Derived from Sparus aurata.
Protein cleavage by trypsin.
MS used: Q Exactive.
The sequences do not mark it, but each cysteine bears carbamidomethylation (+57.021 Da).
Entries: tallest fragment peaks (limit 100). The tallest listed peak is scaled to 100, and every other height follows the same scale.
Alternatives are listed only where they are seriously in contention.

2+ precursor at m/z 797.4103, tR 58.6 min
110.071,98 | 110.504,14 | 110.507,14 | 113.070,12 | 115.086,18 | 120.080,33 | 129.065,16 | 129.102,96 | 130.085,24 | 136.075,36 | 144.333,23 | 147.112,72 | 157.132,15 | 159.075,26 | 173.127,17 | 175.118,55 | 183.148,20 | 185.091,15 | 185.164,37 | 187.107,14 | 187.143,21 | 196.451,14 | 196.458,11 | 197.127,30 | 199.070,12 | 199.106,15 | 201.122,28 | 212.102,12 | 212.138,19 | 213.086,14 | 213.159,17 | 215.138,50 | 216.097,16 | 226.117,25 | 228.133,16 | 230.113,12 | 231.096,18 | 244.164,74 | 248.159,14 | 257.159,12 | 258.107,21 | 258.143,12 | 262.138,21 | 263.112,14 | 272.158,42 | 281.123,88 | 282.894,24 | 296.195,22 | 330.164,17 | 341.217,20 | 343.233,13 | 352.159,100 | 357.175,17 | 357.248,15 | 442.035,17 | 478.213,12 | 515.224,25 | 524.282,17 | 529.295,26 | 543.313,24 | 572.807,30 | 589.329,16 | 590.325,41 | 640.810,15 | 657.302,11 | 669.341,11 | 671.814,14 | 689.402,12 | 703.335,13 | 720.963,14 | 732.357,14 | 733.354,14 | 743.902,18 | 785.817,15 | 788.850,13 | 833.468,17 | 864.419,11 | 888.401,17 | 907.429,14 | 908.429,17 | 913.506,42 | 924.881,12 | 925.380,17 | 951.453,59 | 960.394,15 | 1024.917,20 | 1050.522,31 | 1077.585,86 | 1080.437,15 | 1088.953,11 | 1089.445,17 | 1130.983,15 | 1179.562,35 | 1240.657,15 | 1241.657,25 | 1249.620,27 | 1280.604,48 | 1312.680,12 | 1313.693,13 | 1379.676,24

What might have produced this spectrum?
ITVTEVSEMDSVRK
Assignment confidence: high
Alternatives: -

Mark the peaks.
129.102 [y1-H2O]; 130.085 [y1-NH3]; 147.112 [y1]; 187.143 [a2]; 197.127 [b2-H2O]; 215.138 [b2]; 296.195 [b3-H2O]; 640.810 [y11++]; 732.357 [y13-NH3++]; 864.419 [y7]; 951.453 [y8]; 1050.522 [y9]; 1179.562 [y10]; 1280.604 [y11]; 1379.676 [y12]

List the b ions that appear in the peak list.
b2.

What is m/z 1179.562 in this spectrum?
The ion y10 accounts for m/z 1179.562: the last 10 residues (EVSEMDSVRK), charge 1+.

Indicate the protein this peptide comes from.
Epiplakin 1 (EPPK1, A0A671YTV5), residues 1853 to 1866.